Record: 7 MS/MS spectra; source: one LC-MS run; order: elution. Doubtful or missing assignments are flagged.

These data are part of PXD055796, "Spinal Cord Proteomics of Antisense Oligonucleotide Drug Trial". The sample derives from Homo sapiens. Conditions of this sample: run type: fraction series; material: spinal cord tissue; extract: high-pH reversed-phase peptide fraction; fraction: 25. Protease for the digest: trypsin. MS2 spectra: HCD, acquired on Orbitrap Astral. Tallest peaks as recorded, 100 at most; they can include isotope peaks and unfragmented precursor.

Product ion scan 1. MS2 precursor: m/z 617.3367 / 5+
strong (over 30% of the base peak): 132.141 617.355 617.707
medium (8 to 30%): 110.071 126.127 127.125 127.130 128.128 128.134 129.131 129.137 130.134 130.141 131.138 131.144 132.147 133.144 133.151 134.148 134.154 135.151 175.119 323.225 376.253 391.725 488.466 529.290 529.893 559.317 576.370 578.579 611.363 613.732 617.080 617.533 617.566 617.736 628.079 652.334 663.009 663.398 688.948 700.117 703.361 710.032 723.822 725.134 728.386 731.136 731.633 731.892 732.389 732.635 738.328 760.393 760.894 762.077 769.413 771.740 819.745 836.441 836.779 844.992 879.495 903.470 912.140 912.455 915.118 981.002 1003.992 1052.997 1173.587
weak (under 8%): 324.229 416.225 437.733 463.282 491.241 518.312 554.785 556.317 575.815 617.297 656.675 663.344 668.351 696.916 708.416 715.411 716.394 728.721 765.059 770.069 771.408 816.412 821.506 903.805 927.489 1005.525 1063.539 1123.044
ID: unassigned

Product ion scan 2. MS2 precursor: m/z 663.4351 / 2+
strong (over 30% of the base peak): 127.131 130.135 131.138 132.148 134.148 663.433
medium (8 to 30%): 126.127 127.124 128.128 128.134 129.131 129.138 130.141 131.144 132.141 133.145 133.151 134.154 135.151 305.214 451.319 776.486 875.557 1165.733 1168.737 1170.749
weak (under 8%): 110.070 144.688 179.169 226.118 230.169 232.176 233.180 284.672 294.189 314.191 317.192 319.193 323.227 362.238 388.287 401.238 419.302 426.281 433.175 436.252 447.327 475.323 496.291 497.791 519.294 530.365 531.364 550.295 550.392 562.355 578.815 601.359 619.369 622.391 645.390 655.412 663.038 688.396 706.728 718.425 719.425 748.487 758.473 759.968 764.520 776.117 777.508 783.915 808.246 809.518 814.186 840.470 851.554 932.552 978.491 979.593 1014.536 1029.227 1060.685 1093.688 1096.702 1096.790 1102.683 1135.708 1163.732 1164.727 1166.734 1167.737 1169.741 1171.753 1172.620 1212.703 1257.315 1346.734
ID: (+304.21)-GLSTLVK(+304.21) (prob. 35%)
Labelled peaks:
tag reporter	126.13
tag reporter	127.12
tag reporter	127.13
tag reporter	128.13
tag reporter	128.13
tag reporter	129.13
tag reporter	129.14
tag reporter	130.14
tag reporter	130.14
tag reporter	131.14
tag reporter	131.14
tag reporter	132.14
tag reporter	132.15
tag reporter	133.15
tag reporter	133.15
tag reporter	134.15
tag reporter	134.15
tag reporter	135.15
intact tag	305.21
b1	362.24
y5++	426.28
a2	447.33
y1	451.32
b2	475.32
y2	550.39
b3	562.36
b4-H2O	645.39
a5	748.49
b5-H2O	758.47
y4	764.52
b5	776.49
y5	851.55
b6	875.56

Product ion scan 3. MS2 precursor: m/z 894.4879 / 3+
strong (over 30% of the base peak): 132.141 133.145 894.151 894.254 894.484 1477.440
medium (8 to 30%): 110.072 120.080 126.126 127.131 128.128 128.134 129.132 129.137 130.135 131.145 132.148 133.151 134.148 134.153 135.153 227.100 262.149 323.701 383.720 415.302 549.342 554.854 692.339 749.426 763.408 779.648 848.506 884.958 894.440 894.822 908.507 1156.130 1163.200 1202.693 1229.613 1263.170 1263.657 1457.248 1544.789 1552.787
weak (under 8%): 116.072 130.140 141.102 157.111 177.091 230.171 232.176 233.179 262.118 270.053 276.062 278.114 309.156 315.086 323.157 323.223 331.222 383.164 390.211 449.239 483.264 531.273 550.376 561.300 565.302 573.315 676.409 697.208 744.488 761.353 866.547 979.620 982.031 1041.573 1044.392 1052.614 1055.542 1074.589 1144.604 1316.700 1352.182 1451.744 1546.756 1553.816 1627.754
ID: unknown

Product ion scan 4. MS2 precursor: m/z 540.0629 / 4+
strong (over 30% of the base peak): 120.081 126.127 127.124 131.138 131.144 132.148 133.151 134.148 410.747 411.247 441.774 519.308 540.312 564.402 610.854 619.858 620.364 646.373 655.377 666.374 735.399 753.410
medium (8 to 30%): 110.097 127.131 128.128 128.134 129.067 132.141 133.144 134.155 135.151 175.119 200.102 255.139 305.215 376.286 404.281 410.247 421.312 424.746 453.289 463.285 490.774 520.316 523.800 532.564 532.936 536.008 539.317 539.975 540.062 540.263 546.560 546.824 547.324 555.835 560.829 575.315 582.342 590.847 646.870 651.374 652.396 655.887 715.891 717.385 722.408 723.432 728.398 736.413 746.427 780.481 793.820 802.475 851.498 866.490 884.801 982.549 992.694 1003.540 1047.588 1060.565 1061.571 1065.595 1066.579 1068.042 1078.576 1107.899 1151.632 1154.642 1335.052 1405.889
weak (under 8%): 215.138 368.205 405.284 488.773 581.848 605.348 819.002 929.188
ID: unknown

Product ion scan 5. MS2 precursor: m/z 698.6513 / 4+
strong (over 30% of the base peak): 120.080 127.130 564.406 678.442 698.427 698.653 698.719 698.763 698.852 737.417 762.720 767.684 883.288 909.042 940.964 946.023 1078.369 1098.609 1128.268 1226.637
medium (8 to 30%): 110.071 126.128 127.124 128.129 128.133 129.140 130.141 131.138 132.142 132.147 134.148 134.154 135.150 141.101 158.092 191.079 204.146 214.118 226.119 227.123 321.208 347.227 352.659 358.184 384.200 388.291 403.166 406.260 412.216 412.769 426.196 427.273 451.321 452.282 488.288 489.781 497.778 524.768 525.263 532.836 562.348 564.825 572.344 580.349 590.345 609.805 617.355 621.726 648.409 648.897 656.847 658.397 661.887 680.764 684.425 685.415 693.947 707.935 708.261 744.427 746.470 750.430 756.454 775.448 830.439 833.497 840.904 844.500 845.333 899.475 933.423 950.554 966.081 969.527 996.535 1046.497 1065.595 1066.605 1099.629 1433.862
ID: (+304.21)-TPSFGISAPQVSIPDVNVNLK(+304.21) (prob. 90%)
Precursor error: -0.6 ppm | Matched intensity: 26% | From protein: Neuroblast differentiation-associated protein AHNAK (AHNAK, Q09666) | Order not shown by the fragments: P2-S3, G5-A8, P9-S12, I13-V18
Labelled peaks:
immonium F	120.08
tag reporter	126.13
tag reporter	127.12
tag reporter	127.13
tag reporter	128.13
tag reporter	128.13
tag reporter	129.14
tag reporter	130.14
tag reporter	131.14
tag reporter	132.14
tag reporter	132.15
tag reporter	134.15
tag reporter	134.15
tag reporter	135.15
b1	406.26
y1	451.32
a3	562.35
y2	564.41
b3-H2O	572.34
b3	590.35
y9++	658.40
y3	678.44
precursor++++	698.65
b4	737.42
b8	1065.60
b8 M+1	1066.61

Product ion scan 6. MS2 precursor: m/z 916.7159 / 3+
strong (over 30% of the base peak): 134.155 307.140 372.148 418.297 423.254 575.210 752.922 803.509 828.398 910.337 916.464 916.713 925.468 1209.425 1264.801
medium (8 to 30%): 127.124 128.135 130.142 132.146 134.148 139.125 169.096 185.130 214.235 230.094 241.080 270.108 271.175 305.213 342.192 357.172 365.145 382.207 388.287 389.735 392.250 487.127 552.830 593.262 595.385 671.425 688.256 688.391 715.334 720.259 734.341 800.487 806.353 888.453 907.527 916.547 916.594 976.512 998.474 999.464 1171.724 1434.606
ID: none found

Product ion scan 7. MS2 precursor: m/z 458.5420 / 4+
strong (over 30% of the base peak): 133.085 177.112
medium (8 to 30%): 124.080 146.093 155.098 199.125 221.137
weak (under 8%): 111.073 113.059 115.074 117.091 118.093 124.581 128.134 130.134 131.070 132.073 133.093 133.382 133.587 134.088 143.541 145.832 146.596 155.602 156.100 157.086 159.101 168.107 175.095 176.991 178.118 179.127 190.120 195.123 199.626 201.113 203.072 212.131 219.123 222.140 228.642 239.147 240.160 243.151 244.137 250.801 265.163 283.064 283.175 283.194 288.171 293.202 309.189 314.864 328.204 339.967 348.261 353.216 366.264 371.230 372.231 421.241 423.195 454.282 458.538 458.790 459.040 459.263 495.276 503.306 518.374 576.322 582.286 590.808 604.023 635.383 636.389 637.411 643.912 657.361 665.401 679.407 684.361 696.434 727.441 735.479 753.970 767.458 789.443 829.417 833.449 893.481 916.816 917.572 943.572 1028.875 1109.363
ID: unknown